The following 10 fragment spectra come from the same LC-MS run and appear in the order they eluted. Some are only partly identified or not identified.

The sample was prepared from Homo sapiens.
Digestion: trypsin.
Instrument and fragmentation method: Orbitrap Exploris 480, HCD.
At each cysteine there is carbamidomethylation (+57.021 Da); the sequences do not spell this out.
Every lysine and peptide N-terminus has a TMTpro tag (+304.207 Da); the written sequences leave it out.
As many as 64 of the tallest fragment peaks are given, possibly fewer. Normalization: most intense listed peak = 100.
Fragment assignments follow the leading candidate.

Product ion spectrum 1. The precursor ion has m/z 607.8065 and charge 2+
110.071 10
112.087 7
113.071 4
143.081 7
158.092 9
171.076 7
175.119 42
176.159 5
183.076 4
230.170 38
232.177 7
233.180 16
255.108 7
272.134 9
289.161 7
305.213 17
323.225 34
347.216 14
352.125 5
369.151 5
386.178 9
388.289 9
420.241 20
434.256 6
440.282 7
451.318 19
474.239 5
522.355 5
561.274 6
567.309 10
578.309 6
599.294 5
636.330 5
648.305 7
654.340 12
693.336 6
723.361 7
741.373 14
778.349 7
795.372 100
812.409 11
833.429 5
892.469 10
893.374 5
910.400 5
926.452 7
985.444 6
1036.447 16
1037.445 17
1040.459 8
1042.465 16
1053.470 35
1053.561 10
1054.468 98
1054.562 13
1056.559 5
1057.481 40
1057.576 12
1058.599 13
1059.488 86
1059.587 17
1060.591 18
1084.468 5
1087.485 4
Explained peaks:
m/z 175.12: y1 +R
m/z 289.16: y2 +N
m/z 474.24: y4 +AN
m/z 561.27: y5 +S
m/z 648.31: y6 +S
m/z 795.37: y7 +F
m/z 420.24: b1 +D
m/z 567.31: b2 +F
m/z 654.34: b3 +S
m/z 741.37: b4 +S
m/z 812.41: b5 +A
m/z 926.45: b6 +N
m/z 158.09: y1-NH3
m/z 272.13: y2-NH3
m/z 386.18: y3-NH3
m/z 778.35: y7-NH3
m/z 636.33: b3-H2O
m/z 723.36: b4-H2O
m/z 599.29: precursor-NH3++
m/z 112.09: imm R-NH3
m/z 305.21: tag ion
What it could be:
  DFSSANNR, secure
Mass error: -2.3 ppm; Explained intensity: 32%

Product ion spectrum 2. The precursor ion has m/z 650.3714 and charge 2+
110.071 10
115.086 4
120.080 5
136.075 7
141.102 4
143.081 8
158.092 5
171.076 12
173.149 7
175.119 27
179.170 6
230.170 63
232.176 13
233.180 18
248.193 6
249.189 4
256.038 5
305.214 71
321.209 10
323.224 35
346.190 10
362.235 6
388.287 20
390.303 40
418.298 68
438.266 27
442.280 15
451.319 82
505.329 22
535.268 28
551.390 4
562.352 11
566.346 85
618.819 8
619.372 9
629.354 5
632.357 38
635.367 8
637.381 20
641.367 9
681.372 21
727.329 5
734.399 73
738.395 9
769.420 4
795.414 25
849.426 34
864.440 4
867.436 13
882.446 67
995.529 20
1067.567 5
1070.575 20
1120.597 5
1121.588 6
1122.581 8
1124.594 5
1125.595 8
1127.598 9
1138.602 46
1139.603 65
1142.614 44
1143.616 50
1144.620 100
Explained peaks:
m/z 451.32: y1 +K
m/z 566.35: y2 +D
m/z 681.37: y3 +N(deam)
m/z 738.40: y4 +G
m/z 795.41: y5 +G
m/z 882.45: y6 +S
m/z 418.30: b1 +I
m/z 505.33: b2 +S
m/z 562.35: b3 +G
m/z 619.37: b4 +G
m/z 734.40: b5 +N(deam)
m/z 849.43: b6 +D
m/z 864.44: y6-H2O
m/z 390.30: a1
m/z 641.37: precursor-H2O++
m/z 305.21: tag ion
What it could be:
  ISGGN(deam)DK, secure
Mass error: -3.4 ppm; Explained intensity: 42%

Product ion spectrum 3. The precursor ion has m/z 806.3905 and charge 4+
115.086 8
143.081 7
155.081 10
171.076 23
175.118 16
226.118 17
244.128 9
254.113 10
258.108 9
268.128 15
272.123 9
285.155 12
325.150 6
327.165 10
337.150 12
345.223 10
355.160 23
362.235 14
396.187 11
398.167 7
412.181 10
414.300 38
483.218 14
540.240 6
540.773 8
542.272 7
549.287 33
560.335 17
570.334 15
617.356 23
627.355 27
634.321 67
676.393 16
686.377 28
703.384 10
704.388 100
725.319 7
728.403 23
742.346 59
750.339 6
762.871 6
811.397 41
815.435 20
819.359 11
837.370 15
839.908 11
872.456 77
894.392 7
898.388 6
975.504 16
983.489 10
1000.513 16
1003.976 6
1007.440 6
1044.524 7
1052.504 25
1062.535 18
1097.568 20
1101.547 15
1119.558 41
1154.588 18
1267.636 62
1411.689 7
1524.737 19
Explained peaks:
m/z 175.12: y1 +R
m/z 345.22: y3 +GI
m/z 570.33: y5 +PQ
m/z 627.36: y6 +G
m/z 728.40: y7 +T
m/z 815.44: y8 +S
m/z 872.46: y9 +G
m/z 1000.51: y10 +Q
m/z 1097.57: y11 +P
m/z 549.29: y11++
m/z 1154.59: y12 +G
m/z 1267.64: y13 +P(ox)
m/z 634.32: y13++
m/z 1411.69: y15 +GS
m/z 1524.74: y16 +P(ox)
m/z 762.87: y16++
m/z 811.40: y17++ +P
m/z 839.91: y18++ +G
m/z 1003.98: y22++
m/z 1052.50: y23++ +P
m/z 362.24: b1 +G
m/z 560.34: b3 +PT
m/z 617.36: b4 +G
m/z 704.39: b5 +S
m/z 975.50: b8 +P(ox)GT
m/z 1062.54: b9 +S
m/z 1119.56: b10 +G
m/z 983.49: y10-NH3
m/z 540.77: y11-NH3++
m/z 686.38: b5-H2O
m/z 1044.52: b9-H2O
m/z 1101.55: b10-H2O
m/z 676.39: a5
m/z 143.08: P(ox)G-CO internal
m/z 155.08: GP internal
m/z 171.08: P(ox)G internal
m/z 226.12: PQ internal
m/z 254.11: P(ox)GT-H2O internal
m/z 258.11: GSP(ox) internal
m/z 268.13: GPP(ox) internal
m/z 272.12: P(ox)GT internal
m/z 325.15: GPP(ox)G internal
m/z 355.16: SGPP(ox) internal
m/z 396.19: P(ox)GPQ internal
m/z 483.22: PP(ox)GSAG internal
m/z 540.24: P(ox)GPQGS internal
What it could be:
  GPTGSP(ox)GTSGPP(ox)GSAGPP(ox)GSP(ox)GPQGSTGPQGIR, favoured

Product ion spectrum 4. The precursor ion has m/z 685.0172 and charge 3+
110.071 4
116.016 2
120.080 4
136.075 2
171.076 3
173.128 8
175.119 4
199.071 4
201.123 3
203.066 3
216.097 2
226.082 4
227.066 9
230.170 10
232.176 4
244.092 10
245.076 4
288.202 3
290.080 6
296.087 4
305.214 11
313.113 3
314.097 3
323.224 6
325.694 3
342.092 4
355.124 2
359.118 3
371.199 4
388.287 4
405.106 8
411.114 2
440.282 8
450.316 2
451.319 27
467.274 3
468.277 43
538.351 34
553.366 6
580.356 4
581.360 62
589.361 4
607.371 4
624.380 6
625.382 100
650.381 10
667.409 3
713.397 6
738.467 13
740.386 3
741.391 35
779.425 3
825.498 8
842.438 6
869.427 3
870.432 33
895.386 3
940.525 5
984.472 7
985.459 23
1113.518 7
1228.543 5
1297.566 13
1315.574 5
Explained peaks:
m/z 451.32: y1 +K
m/z 538.35: y2 +S
m/z 625.38: y3 +S
m/z 738.47: y4 +I
m/z 825.50: y5 +S
m/z 940.53: y6 +D
m/z 468.28: b1 +Y
m/z 581.36: b2 +I
m/z 741.39: b3 +C
m/z 870.43: b4 +E
m/z 985.46: b5 +N(deam)
m/z 1113.52: b6 +Q
m/z 1228.54: b7 +D
m/z 1315.57: b8 +S
m/z 607.37: y3-H2O
m/z 1297.57: b8-H2O
m/z 440.28: a1
m/z 553.37: a2
m/z 713.40: a3
m/z 842.44: a4
m/z 173.13: SI-CO internal
m/z 201.12: SI internal
m/z 203.07: DS internal
m/z 216.10: N(deam)Q-CO internal
m/z 227.07: EN(deam)-H2O internal
m/z 244.09: N(deam)Q internal
m/z 245.08: EN(deam) internal
m/z 290.08: CE internal
m/z 359.12: N(deam)QD internal
m/z 405.11: CEN(deam) internal
m/z 136.08: imm Y
m/z 305.21: tag ion
What it could be:
  YICEN(deam)QDSISSK, favoured
  YICENQ(deam)DSISSK, outside chance

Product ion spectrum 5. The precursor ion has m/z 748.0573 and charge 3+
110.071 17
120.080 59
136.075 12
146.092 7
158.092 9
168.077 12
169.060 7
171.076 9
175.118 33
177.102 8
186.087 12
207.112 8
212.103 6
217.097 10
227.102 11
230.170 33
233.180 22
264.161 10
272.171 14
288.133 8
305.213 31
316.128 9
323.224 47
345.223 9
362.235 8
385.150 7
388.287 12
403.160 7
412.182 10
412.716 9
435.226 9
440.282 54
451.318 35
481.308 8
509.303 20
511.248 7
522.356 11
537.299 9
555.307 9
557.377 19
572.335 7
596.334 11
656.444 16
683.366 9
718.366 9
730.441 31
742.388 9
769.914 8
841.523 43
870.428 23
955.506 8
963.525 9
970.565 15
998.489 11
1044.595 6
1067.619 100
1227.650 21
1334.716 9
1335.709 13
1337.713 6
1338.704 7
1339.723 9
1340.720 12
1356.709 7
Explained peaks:
m/z 175.12: y1 +R
m/z 345.22: y3 +AV
m/z 557.38: y5 +IV
m/z 656.44: y6 +V
m/z 841.52: y8 +GQ
m/z 970.57: y9 +Q(deam)
m/z 1067.62: y10 +P
m/z 1227.65: y11 +C
m/z 158.09: y1-NH3
m/z 870.43: b5-NH3
m/z 998.49: b6-NH3
m/z 742.39: precursor-NH3+++
m/z 412.18: PQ(deam)GQ internal
m/z 511.25: PQ(deam)GQV internal
m/z 120.08: imm F
m/z 136.08: imm Y
m/z 305.21: tag ion
What it could be:
  QGFSYQCPQ(deam)GQVIVAVR, secure
Mass error: -1.6 ppm; Explained intensity: 41%

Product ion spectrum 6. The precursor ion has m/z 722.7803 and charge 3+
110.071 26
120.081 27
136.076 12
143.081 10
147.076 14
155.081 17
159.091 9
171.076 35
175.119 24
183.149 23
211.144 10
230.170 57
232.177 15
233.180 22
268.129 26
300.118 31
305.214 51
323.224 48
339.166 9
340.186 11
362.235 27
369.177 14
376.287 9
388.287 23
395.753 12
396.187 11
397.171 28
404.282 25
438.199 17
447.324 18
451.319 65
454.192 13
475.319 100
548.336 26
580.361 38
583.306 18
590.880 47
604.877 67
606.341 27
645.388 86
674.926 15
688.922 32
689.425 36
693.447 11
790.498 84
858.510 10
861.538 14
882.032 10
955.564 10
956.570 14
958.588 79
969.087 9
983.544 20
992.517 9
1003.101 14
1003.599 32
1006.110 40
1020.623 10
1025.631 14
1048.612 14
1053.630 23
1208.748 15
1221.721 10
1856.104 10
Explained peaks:
m/z 451.32: y1 +K
m/z 580.36: y2 +E
m/z 693.45: y3 +I
m/z 790.50: y4 +P
m/z 395.75: y4++
m/z 861.54: y5 +A
m/z 958.59: y6 +P
m/z 882.03: y11++
m/z 404.28: b1 +V
m/z 606.34: b3 +SN(deam)
m/z 548.34: b5++ +KG
m/z 1208.75: b6 +L
m/z 604.88: b6++
m/z 688.92: b8++ +PA
m/z 858.51: b11++ +PIE
m/z 1020.62: b4-H2O
m/z 376.29: a1
m/z 340.19: PIE internal
m/z 305.21: tag ion
m/z 689.43: b8++ isotope
What it could be:
  VSN(deam)KGLPAPIEK, secure
Mass error: -2.3 ppm; Explained intensity: 37%

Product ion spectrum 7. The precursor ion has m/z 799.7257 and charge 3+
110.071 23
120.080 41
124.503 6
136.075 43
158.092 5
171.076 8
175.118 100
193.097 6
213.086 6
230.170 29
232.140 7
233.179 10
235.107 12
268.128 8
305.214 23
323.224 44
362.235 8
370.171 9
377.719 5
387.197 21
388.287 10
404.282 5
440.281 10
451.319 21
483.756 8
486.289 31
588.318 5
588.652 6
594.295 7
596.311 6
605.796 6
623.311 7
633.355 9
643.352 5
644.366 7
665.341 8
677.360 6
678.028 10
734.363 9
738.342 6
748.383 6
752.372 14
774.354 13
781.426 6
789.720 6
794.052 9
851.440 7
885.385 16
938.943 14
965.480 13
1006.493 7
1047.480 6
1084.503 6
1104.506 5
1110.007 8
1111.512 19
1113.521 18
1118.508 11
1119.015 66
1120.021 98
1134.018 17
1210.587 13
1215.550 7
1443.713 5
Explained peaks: none made
What it could be: no reliable match

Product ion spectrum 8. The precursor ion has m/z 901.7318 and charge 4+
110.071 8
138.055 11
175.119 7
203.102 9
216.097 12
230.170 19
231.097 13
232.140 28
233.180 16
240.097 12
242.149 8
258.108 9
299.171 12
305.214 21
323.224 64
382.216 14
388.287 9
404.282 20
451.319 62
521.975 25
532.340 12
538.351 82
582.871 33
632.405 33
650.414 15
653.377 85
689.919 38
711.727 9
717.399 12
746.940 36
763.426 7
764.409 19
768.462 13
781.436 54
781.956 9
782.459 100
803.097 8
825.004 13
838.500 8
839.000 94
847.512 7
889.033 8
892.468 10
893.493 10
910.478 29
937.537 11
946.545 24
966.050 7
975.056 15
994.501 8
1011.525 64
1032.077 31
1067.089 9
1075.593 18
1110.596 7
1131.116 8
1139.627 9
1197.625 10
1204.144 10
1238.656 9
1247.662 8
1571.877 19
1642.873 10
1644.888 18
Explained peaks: none made
What it could be: no confident match

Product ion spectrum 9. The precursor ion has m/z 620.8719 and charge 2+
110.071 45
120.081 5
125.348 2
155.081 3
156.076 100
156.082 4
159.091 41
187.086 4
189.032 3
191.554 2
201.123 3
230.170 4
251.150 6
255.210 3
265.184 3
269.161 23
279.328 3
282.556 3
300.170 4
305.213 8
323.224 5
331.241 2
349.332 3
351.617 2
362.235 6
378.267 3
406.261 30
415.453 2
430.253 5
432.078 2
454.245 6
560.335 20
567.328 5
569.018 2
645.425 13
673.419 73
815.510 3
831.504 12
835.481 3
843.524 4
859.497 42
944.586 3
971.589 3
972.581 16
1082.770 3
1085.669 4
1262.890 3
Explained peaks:
m/z 156.08: y1 +H
m/z 269.16: y2 +L
m/z 835.48: y7
m/z 406.26: b1 +T
m/z 560.34: b3 +PG
m/z 673.42: b4 +I
m/z 859.50: b5 +W
m/z 972.58: b6 +L
m/z 1085.67: b7 +L
m/z 251.15: y2-H2O
m/z 378.27: a1
m/z 645.43: a4
m/z 831.50: a5
m/z 944.59: a6
m/z 155.08: PG internal
m/z 300.17: IW internal
m/z 454.25: PGIW internal
m/z 567.33: PGIWL internal
m/z 110.07: imm H
m/z 159.09: imm W
m/z 305.21: tag ion
What it could be:
  TPGIWLLH, secure
Mass error: -0.6 ppm; Explained intensity: 85%

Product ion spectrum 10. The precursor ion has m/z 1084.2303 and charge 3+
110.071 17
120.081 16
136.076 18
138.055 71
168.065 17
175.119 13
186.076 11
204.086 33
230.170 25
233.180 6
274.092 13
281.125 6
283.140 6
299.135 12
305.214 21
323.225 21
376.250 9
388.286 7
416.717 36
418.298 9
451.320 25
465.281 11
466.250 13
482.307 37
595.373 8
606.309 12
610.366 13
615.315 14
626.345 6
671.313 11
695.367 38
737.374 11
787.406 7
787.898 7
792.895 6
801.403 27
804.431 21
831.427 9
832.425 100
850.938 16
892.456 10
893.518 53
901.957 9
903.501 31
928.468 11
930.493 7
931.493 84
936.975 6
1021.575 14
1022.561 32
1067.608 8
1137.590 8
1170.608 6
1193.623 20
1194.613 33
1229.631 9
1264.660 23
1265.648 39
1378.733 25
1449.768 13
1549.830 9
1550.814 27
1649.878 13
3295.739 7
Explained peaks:
m/z 175.12: y1 +R
m/z 482.31: y4 +PPL
m/z 610.37: y5 +Q
m/z 893.52: y8 +PSV
m/z 1022.56: y9 +Q(deam)
m/z 1137.59: y10 +D
m/z 1194.61: y11 +G
m/z 1265.65: y12 +A
m/z 1378.73: y13 +L
m/z 1449.77: y14 +A
m/z 1550.81: y15 +T
m/z 1649.88: y16 +V
m/z 695.37: b4
m/z 832.43: b5 +H
m/z 416.72: b5++
m/z 931.49: b6 +V
m/z 466.25: b6++
m/z 1229.63: b9 +PNS
m/z 615.32: b9++
m/z 737.37: b11++ +PF
m/z 801.40: b12++ +Q
m/z 850.94: b13++ +V
m/z 936.98: b15++ +TA
m/z 465.28: y4-NH3
m/z 606.31: b9-H2O++
m/z 792.90: b12-NH3++
m/z 892.46: b14-H2O++
m/z 928.47: b15-NH3++
m/z 804.43: a5
m/z 903.50: a6
m/z 281.13: PNS-H2O internal
m/z 299.14: PNS internal
m/z 671.31: PNSPFQ internal
m/z 110.07: imm H
m/z 120.08: imm F
m/z 305.21: tag ion
What it could be:
  FGGEHVPNSPFQVTALAGDQ(deam)PSVQPPLR, secure
Mass error: -1.6 ppm; Explained intensity: 67%